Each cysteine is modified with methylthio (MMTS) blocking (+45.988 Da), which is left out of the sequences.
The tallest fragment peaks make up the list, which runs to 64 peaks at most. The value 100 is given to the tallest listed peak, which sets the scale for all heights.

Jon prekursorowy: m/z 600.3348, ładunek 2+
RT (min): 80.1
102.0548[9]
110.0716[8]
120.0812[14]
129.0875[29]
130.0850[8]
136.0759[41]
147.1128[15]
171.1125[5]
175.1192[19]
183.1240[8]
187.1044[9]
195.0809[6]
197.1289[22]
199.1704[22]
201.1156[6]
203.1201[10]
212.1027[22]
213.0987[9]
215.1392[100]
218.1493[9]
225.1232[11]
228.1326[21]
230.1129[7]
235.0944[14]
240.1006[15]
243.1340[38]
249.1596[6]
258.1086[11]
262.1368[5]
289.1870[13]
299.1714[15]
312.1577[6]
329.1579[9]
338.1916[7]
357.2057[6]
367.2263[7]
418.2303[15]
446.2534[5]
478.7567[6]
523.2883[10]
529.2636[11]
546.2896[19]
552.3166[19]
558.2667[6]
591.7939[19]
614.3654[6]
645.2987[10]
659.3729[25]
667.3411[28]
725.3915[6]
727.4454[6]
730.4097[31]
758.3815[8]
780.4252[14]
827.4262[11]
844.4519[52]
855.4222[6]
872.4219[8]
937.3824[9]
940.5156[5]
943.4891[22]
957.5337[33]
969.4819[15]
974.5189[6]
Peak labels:
ion	m/z
a1+	102.0548
y1-NH3+	130.0850
y1+	147.1128
a2+	215.1392
y2+	218.1493
b2-H2O+	225.1232
IN internal	228.1326
b2+	243.1340
y3+	289.1870
INA internal	299.1714
y4+	418.2303
b5-H2O+	523.2883
y5-NH3+	529.2636
y5+	546.2896
y6+	659.3729
y7+	730.4097
y8-NH3+	827.4262
y8+	844.4519
y9-NH3+	940.5156
y9+	957.5337
Proposed sequence: EIINALQEAAK [0.99]
PTMs: none; Chemical formula: C52H90N14O18; Calculated monoisotopic mass: 1198.6558 Da; Precursor mass error: -0.6 ppm; Cleavages seen: 9 of 10; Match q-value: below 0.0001
Apparently also in the isolation window: QEYLDTLYR [z=2] - y1+ 175.1192, b2+ 258.1086, y4+ 552.3166, y5+ 667.3411, y6+ 780.4252, y7+ 943.4891

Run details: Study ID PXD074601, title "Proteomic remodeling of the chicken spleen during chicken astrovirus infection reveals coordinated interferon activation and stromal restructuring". Sample from Gallus gallus. Experimental condition: strain: specific-pathogen-free White Leghorn; material: spleen; time: 4 days post-infection. The digesting enzyme was trypsin. Tandem mass spectra were obtained on Q Exactive.